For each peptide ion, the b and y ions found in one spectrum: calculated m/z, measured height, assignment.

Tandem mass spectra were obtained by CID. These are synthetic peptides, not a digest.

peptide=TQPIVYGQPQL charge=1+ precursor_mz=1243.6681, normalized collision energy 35
357.213  240 = y3
440.250  94 = b4
485.272  211 = y4
539.319  317 = b5
542.293  157 = y5
702.382  1146 = b6
705.357  1272 = y6
759.404  497 = b7
804.425  992 = y7
887.462  10000 = b8
917.509  51 = y8
984.515  297 = b9
1014.562  7090 = y9
1112.573  1417 = b10
1142.620  15 = y10

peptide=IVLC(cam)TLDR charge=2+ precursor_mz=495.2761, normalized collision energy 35
175.119  205 = y1
213.160  2715 = b2
290.146  372 = y2
326.244  604 = b3
332.658  51 = y5 2+
389.200  3247 = y6 2+
403.230  344 = y3
438.734  263 = y7 2+
486.274  9888 = b4
504.278  1105 = y4
587.322  155 = b5
664.308  2617 = y5
700.406  225 = b6
777.392  10000 = y6
815.433  220 = b7
876.461  430 = y7

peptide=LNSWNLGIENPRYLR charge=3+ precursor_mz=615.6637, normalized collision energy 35
175.119  26 = y1
226.137  33 = y3 2+
228.134  726 = b2
288.203  40 = y2
304.187  8 = y4 2+
315.166  210 = b3
352.714  167 = y5 2+
409.735  568 = y6 2+
451.266  47 = y3
474.257  710 = y7 2+
501.246  184 = b4
530.799  353 = y8 2+
559.309  5181 = y9 2+
615.851  130 = y10 2+
672.873  2296 = y11 2+
704.420  32 = y5
728.373  264 = b6
765.912  1853 = y12 2+
779.394  31 = b13 2+
785.394  129 = b7
809.428  10000 = y13 2+
818.463  54 = y6
866.450  1228 = y14 2+
898.478  73 = b8
947.506  15 = y7
1027.521  51 = b9
1060.590  14 = y8
1117.611  13 = y9
1141.564  15 = b10

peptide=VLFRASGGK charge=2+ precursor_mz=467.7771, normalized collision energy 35
147.113  1043 = y1
204.134  509 = y2
210.116  125 = y5 2+
213.160  1656 = b2
261.156  1288 = y3
288.167  728 = y6 2+
294.187  365 = b5 2+
348.188  614 = y4
360.228  734 = b3
361.701  3398 = y7 2+
366.214  801 = b7 2+
394.724  977 = b8 2+
418.243  7534 = y8 2+
419.225  1797 = y5
516.329  1198 = b4
575.326  1311 = y6
587.366  1130 = b5
674.398  2104 = b6
722.394  10000 = y7
731.420  1255 = b7
788.441  4353 = b8
835.478  1084 = y8

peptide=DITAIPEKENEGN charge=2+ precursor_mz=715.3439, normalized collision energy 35
229.118  125 = b2
319.125  42 = y3
330.166  160 = b3
401.203  1798 = b4
410.178  7 = y7 2+
433.168  59 = y4
458.704  136 = y8 2+
499.264  36 = b9 2+
514.287  3562 = b5
515.246  915 = y9 2+
556.285  62 = b10 2+
562.210  67 = y5
601.288  556 = y11 2+
611.340  82 = b6
620.806  265 = b11 2+
649.317  368 = b12 2+
657.830  457 = y12 2+
690.305  132 = y6
740.383  39 = b7
819.348  63 = y7
868.477  43 = b8
916.401  10000 = y8
997.520  156 = b9
1029.485  641 = y9
1100.522  155 = y10
1111.563  142 = b10
1201.570  80 = y11
1240.606  341 = b11
1297.627  128 = b12

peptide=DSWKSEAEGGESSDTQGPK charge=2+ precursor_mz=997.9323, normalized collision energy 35
301.187  595 = y3
389.146  545 = b3
429.246  354 = y4
474.717  162 = y9 2+
495.712  109 = b9 2+
503.228  86 = y10 2+
517.241  476 = b4
524.223  35 = b10 2+
530.293  3396 = y5
596.260  71 = y12 2+
604.273  759 = b5
631.778  54 = y13 2+
632.260  118 = b12 2+
645.320  635 = y6
675.776  75 = b13 2+
696.300  121 = y14 2+
732.352  1295 = y7
733.289  1597 = b14 2+
733.315  1597 = b6
804.352  4189 = b7
819.384  3645 = y8
847.842  92 = b16 2+
876.353  113 = b17 2+
924.880  275 = b18 2+
933.395  4006 = b8
940.419  7705 = y18 2+
948.427  1036 = y9
990.416  593 = b9
1005.448  970 = y10
1047.438  256 = b10
1062.470  10000 = y11
1176.480  1041 = b11
1191.512  4590 = y12
1262.550  5347 = y13
1263.512  2922 = b12
1350.544  458 = b13
1391.592  2898 = y14
1465.571  2225 = b14
1478.624  8350 = y15
1606.719  241 = y16
1694.678  529 = b16
1751.699  303 = b17

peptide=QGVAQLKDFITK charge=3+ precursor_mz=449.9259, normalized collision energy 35
248.160  90 = y2
254.660  217 = y4 2+
356.193  916 = b4
376.221  160 = y6 2+
432.763  6802 = y7 2+
484.251  98 = b5
494.267  164 = b9 2+
508.313  3928 = y4
581.845  3650 = y10 2+
597.336  338 = b6
623.340  10000 = y5
725.430  36 = b7
751.435  2654 = y6
840.457  29 = b8
864.519  771 = y7
987.526  20 = b9
992.578  34 = y8
1063.615  2 = y9
1100.610  1 = b10
1201.658  1 = b11

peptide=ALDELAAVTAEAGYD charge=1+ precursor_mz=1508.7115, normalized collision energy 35
429.198  127 = b4
542.282  68 = b5
613.319  352 = b6
625.246  43 = y6
684.356  1285 = b7
726.294  368 = y7
783.425  2759 = b8
825.362  410 = y8
884.472  1499 = b9
896.400  466 = y9
955.509  1436 = b10
967.437  968 = y10
1080.521  222 = y11
1084.552  3203 = b11
1155.589  4238 = b12
1209.563  177 = y12
1212.611  3816 = b13
1324.590  98 = y13
1375.674  10000 = b14
1437.674  141 = y14

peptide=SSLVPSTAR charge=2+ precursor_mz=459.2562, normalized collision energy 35
175.071  165 = b2
175.119  165 = y1
246.156  51 = y2
266.148  208 = y5 2+
288.155  1057 = b3
315.682  61 = y6 2+
347.204  44 = y3
372.224  331 = y7 2+
387.224  6816 = b4
415.740  36 = y8 2+
434.236  55 = y4
484.277  55 = b5
531.289  10000 = y5
571.309  29 = b6
630.357  995 = y6
672.356  22 = b7
743.393  575 = b8
743.441  575 = y7
830.473  2 = y8

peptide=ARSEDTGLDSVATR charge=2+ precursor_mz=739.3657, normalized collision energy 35
228.146  202 = b2
276.167  131 = y2
315.178  208 = b3
347.204  326 = y3
359.162  118 = b7 2+
381.211  40 = y7 2+
415.704  97 = b8 2+
444.220  1115 = b4
446.272  318 = y4
460.246  50 = y9 2+
473.217  96 = b9 2+
516.733  351 = b10 2+
533.304  9487 = y5
559.247  8896 = b5
566.267  27 = b11 2+
582.281  72 = y11 2+
601.786  73 = b12 2+
625.797  152 = y12 2+
648.331  721 = y6
652.310  114 = b13 2+
660.295  244 = b6
703.847  290 = y13 2+
717.316  1478 = b7
761.415  289 = y7
818.437  1143 = y8
830.400  394 = b8
919.484  10000 = y9
945.427  8662 = b9
1032.459  452 = b10
1034.511  1459 = y10
1131.528  804 = b11
1163.554  417 = y11
1202.565  590 = b12
1250.586  1581 = y12
1303.612  433 = b13

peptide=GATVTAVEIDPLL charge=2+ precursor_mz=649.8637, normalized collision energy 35
230.114  40 = b3
245.186  204 = y2
329.182  107 = b4
342.239  413 = y3
430.230  130 = b5
457.266  1521 = y4
501.267  350 = b6
570.350  2014 = y5
600.335  6972 = b7
699.392  10000 = y6
729.378  326 = b8
798.461  452 = y7
842.462  1588 = b9
869.498  283 = y8
957.489  521 = b10
970.546  410 = y9
1054.542  682 = b11
1069.614  130 = y10
1167.626  318 = b12
1170.662  15 = y11

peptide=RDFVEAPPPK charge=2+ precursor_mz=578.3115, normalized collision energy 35
244.166  927 = y2
255.158  47 = y5 2+
272.135  323 = b2
319.679  4 = y6 2+
324.161  225 = b5 2+
341.218  3186 = y3
359.680  846 = b6 2+
369.213  15 = y7 2+
408.206  949 = b7 2+
419.204  118 = b3
438.271  4961 = y4
442.747  83 = y8 2+
456.732  634 = b8 2+
500.261  50 = y9 2+
505.259  109 = b9 2+
509.308  2252 = y5
518.272  411 = b4
638.351  138 = y6
647.315  4648 = b5
718.352  10000 = b6
737.419  81 = y7
815.405  2462 = b7
884.488  413 = y8
912.457  365 = b8
999.515  179 = y9
1009.510  28 = b9

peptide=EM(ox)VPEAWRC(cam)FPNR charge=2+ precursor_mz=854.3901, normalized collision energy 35
277.085  250 = b2
376.154  630 = b3
386.215  2083 = y3
425.211  837 = y6 2+
473.206  280 = b4
508.237  992 = b8 2+
518.251  891 = y7 2+
533.283  2045 = y4
553.769  8345 = y8 2+
602.249  1357 = b5
618.291  545 = y9 2+
666.817  6538 = y10 2+
673.286  1853 = b6
693.314  3613 = y5
710.313  784 = b11 2+
716.351  3491 = y11 2+
767.334  1120 = b12 2+
789.869  10000 = y12 2+
859.365  110 = b7
1015.467  566 = b8
1035.494  725 = y7
1106.531  1985 = y8
1175.497  467 = b9
1322.566  793 = b10
1332.627  185 = y10
1533.661  1602 = b12
1578.730  124 = y12

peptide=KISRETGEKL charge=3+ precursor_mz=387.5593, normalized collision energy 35
132.102  1234 = y1
165.113  19 = b3 2+
195.123  90 = y3 2+
242.186  221 = b2
243.163  232 = b4 2+
260.197  394 = y2
274.158  24 = y5 2+
307.685  954 = b5 2+
329.218  438 = b3
358.208  364 = b6 2+
386.719  84 = b7 2+
446.261  86 = y4
451.241  1167 = b8 2+
460.246  5542 = y8 2+
485.319  117 = b4
515.288  7437 = b9 2+
516.788  10000 = y9 2+
547.309  172 = y5
614.362  37 = b5
676.351  61 = y6
772.431  5 = b7
832.452  11 = y7
901.474  170 = b8
919.484  23 = y8